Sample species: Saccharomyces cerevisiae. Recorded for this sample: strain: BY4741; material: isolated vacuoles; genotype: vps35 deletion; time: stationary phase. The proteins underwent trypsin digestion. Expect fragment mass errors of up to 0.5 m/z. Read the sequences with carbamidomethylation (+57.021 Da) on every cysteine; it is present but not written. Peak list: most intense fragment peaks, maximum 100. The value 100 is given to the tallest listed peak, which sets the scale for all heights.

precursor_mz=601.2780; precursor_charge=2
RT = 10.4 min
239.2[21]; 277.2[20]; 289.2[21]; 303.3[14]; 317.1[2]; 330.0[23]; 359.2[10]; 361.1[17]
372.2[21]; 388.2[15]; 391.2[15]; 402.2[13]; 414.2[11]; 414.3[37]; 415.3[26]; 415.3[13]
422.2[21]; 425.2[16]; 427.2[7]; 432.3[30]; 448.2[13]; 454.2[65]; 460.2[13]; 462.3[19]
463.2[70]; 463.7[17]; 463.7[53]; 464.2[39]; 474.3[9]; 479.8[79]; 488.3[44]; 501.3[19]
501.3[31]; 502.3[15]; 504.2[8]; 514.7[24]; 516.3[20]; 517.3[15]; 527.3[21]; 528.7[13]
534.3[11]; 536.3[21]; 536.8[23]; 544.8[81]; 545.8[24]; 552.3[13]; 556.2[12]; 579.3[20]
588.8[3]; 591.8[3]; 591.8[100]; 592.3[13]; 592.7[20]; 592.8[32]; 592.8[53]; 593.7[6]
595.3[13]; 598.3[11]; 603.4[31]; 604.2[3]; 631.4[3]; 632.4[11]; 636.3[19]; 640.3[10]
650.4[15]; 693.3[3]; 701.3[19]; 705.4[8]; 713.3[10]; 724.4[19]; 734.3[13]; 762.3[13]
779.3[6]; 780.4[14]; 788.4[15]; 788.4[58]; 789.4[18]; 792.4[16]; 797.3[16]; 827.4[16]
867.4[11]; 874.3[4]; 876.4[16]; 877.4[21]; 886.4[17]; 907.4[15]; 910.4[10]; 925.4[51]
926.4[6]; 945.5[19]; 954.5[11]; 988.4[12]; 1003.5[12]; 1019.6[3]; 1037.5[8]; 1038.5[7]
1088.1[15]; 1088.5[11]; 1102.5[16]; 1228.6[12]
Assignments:
  425.2 y3+
  701.3 y5+
  788.4 y6+
  925.4 y7+
  463.2 y7++
  1088.5 y8+
  544.8 y8++
  277.2 b2+
  414.3 b3+
  501.3 b4+
  631.4 b5-NH3+
  1037.5 b8-H2O+
  591.8 prec-H2O++
  789.4 y6+ isotope
  926.4 y7+ isotope
Possible sequences:
#1 IYHSFEYDK (prob. 0.95)
Molecular formula: C57H76N12O17; Theoretical neutral mass: 1200.5451 Da; Precursor error: -3.1 ppm; Explained intensity: 26%; Neutral mass: 1200.541 Da; Order not shown by the fragments: F5-E6, Y7-K9